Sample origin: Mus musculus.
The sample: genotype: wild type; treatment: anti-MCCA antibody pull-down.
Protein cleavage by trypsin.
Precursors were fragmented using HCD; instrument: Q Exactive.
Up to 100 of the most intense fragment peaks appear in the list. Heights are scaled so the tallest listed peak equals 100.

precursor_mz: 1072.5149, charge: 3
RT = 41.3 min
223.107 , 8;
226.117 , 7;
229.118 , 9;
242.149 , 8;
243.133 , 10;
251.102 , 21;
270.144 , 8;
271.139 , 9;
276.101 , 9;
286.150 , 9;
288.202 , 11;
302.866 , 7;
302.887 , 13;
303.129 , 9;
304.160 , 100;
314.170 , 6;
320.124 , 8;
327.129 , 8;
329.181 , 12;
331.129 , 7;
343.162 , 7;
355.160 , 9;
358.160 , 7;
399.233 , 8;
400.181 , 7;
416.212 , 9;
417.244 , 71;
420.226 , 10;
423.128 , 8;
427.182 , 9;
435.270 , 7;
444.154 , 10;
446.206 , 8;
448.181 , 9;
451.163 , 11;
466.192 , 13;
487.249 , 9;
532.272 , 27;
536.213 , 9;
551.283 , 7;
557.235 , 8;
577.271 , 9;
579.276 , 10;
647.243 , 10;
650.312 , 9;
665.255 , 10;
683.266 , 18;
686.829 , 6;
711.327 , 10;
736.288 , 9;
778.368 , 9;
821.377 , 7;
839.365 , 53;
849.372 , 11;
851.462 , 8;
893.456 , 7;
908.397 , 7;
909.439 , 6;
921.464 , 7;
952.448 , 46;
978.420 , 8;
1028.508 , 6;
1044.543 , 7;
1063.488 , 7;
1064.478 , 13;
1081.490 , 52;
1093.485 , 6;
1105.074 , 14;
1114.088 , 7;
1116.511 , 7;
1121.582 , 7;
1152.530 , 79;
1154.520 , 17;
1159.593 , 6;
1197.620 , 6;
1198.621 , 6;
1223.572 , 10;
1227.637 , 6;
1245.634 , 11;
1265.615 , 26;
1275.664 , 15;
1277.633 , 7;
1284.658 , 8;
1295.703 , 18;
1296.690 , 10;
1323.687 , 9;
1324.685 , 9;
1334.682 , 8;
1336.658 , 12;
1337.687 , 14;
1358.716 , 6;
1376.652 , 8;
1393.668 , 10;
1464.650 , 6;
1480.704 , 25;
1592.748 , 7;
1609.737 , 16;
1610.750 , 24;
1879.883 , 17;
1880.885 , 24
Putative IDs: {"YSSQLAQM[+15.9949]QGLIGNVESQLAEIRC[+47.9847]DLER": 0.90}
Modified residues: oxidation on M8 and trioxidation on C24
Intensity explained: 65%
Peaks accounted for:
ion	m/z
a2	223.11
int(VE)	229.12
int(QL)	242.15
int(EI)	243.13
b2	251.10
int(GNV)	271.14
int(QM[+15.9949])	276.10
y2-H2O	286.15
int(SSQ)	303.13
y2	304.16
int(LAE)	314.17
b3-H2O	320.12
int(SQL)	329.18
int(NVE)	343.16
int(DLE)	358.16
y3-H2O	399.23
int(GNVE)	400.18
int(SSQL)	416.21
y3	417.24
int(RC[+47.9847]D)	423.13
int(M[+15.9949]QGL)	446.21
b4-H2O	448.18
b4	466.19
y4	532.27
int(IRC[+47.9847]D)	536.21
a5	551.28
b5	579.28
b6	650.31
y5-H2O	665.26
y5	683.27
b7	778.37
y6	839.37
y7	952.45
y8-H2O	1063.49
y8	1081.49
y9	1152.53
b11	1223.57
y10	1265.62
b12	1336.66
b13-NH3	1376.65
b13	1393.67
y12	1480.70
y13	1609.74
y13 iso1	1610.75
y16	1879.88
y16 iso1	1880.89